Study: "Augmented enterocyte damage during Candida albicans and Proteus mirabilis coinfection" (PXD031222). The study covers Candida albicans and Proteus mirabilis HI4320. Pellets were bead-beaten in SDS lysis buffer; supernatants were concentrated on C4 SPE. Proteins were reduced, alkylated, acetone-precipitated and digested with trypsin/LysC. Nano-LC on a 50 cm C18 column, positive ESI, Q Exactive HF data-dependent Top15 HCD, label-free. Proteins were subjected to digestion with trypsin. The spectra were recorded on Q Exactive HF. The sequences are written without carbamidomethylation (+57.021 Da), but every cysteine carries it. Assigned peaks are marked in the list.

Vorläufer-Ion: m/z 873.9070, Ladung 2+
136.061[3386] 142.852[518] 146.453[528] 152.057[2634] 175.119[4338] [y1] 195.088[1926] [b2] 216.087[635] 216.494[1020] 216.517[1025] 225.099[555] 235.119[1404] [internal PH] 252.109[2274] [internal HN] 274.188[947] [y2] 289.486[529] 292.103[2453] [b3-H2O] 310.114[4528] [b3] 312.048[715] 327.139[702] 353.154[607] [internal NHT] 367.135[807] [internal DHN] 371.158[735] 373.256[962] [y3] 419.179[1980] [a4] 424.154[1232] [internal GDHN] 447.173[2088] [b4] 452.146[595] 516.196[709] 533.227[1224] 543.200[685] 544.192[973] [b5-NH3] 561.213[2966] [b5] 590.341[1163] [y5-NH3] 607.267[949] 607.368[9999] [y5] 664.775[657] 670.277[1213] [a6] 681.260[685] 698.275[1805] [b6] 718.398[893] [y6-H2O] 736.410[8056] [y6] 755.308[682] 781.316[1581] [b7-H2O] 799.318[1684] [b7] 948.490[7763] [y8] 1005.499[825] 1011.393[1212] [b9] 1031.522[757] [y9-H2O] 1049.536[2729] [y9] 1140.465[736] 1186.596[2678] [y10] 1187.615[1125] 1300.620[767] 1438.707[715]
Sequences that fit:
1) HGDHNHTPDEPHVVR (confident)
PTMs: none
Theoretical neutral mass: 1745.7982 Da
Explained intensity: 75%
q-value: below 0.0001
From protein: Glutamate--tRNA ligase (gltX, B4EZQ7)
Protein positions: 128-142
Species: Proteus mirabilis
Precursor neutral mass: 1745.799 Da
Residues the ladder does not order: H1-G2, P8-D9, P11-H12